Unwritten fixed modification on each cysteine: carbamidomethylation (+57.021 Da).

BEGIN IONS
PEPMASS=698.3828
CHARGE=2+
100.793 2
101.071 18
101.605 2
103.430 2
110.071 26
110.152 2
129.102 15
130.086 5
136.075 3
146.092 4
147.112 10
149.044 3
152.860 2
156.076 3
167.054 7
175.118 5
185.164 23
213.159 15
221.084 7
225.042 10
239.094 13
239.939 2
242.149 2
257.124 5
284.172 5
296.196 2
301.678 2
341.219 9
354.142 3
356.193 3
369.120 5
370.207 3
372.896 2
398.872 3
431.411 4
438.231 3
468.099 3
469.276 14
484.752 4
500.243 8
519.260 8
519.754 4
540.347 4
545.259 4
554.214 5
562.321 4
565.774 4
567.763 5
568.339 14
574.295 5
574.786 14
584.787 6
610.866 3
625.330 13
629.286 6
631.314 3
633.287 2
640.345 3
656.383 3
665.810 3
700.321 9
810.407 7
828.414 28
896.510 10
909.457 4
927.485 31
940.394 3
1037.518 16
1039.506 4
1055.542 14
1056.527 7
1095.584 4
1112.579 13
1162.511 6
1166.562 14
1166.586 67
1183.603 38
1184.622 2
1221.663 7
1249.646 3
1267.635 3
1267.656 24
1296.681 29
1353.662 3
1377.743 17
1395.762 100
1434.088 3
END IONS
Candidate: VLQQVKAESEHK
How sure: high
Modified residues: none; Molecular formula: C60H102N18O20; Bonds covered: 10 of 11; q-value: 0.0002; From protein: Myosin-10 (MYH10, P35580); Protein positions: 1242-1253; Species: Homo sapiens
What each peak is:
| m/z | ion |
|---|---|
| 101.071 | immonium Q |
| 110.071 | immonium H |
| 129.102 | y1-H2O |
| 130.086 | y1-NH3 |
| 147.112 | y1 |
| 185.164 | a2 |
| 213.159 | b2 |
| 242.149 | LQ internal |
| 257.124 | QQ internal |
| 284.172 | y2 |
| 341.219 | b3 |
| 354.142 | SEH internal |
| 356.193 | QQV internal |
| 370.207 | LQQ internal |
| 469.276 | b4 |
| 500.243 | y4 |
| 519.754 | y9-NH3^2 |
| 540.347 | a5 |
| 568.339 | b5 |
| 625.330 | b11^2 |
| 629.286 | y5 |
| 700.321 | y6 |
| 810.407 | y7-H2O |
| 828.414 | y7 |
| 896.510 | b8 |
| 927.485 | y8 |
| 1037.518 | y9-H2O |
| 1055.542 | y9 |
| 1112.579 | b10 |
| 1166.586 | y10-NH3 |
| 1183.603 | y10 |
| 1249.646 | b11 |
| 1296.681 | y11 |

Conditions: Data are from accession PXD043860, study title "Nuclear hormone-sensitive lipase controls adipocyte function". Sampled organism(s): Homo sapiens. The digesting enzyme was trypsin. Instrument for these spectra: Q Exactive. The software merged each recognised isotope cluster into one peak at charge 1.